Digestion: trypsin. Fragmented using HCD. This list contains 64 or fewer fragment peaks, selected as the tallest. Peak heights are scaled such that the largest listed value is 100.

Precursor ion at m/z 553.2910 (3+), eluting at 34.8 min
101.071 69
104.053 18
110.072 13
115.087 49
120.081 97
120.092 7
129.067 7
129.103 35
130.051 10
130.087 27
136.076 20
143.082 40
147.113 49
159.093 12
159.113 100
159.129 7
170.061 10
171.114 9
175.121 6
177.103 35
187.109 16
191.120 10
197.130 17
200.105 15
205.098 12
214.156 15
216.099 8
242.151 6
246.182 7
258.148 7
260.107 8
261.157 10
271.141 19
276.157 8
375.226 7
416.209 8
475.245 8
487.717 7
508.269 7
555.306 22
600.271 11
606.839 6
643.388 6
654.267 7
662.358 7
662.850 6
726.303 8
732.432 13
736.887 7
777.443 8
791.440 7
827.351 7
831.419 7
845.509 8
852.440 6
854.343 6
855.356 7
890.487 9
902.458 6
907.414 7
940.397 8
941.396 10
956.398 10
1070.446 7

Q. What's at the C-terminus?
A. It is lysine (K).

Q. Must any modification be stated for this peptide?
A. None to report.

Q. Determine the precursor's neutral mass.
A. With 1.00728 as the proton mass, (m/z − 1.00728) × 3 = 1656.851 Da.

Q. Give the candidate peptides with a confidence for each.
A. {"SVMQTEHISLTNAVK": "confident"}

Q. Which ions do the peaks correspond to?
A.
- 101.071: imm. Q
- 104.053: imm. M
- 110.072: imm. H
- 129.103: y1-H2O+
- 130.087: y1-NH3+
- 147.113: y1+
- 159.113: y3++
- 187.109: b2+
- 246.182: y2+
- 258.148: y5-NH3++
- 606.839: y11++
- 662.358: y12-NH3++
- 732.432: y7+
- 845.509: y8+